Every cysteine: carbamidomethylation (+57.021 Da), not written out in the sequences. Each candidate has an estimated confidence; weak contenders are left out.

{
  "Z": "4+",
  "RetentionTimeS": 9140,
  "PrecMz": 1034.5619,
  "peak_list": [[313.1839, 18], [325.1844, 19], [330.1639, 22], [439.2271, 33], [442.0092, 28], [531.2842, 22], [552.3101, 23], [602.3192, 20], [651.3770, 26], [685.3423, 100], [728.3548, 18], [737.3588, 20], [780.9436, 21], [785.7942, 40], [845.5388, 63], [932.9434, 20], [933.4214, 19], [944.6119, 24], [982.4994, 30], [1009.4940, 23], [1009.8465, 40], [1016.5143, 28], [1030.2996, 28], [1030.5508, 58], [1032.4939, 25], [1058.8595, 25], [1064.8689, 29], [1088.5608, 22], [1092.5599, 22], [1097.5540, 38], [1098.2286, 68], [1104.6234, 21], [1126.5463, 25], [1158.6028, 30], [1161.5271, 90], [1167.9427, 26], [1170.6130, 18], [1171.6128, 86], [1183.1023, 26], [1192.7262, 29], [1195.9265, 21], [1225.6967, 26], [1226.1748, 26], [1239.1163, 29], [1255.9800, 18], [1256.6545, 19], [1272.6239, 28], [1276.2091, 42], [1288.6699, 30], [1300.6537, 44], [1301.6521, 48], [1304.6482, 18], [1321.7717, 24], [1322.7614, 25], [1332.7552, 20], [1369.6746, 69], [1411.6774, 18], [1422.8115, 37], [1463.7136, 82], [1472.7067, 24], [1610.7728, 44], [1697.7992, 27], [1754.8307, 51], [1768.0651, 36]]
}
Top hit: VMDRPGNYVEPTIITGLAHDALIVHTETFVPILYVLK [90%]
Molecular formula: C192H304N46O53S | Explained intensity: 30% | Protein's organism: Sparus aurata | Neutral mass: 4134.218 Da
Peaks accounted for: 728.3548 (b_13-NH3++); 845.5388 (y_7); 933.4214 (b_8); 944.6119 (y_8); 1030.2996 (precursor-NH3++++); 1030.5508 (precursor-NH3++++ isotope); 1032.4939 (b_9); 1097.5540 (b_30+++); 1104.6234 (y_19++); 1161.5271 (b_10); 1192.7262 (y_10); 1239.1163 (b_23++); 1288.6699 (b_24++); 1321.7717 (y_11); 1422.8115 (y_12); 1463.7136 (b_27-NH3++); 1472.7067 (b_13)

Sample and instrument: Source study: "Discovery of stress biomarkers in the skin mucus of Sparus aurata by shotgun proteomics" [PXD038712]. The material is from Sparus aurata. Recorded for this sample: material: skin mucus; treatment: hypoxia. Protease: trypsin. What were the spectra measured on? Q Exactive.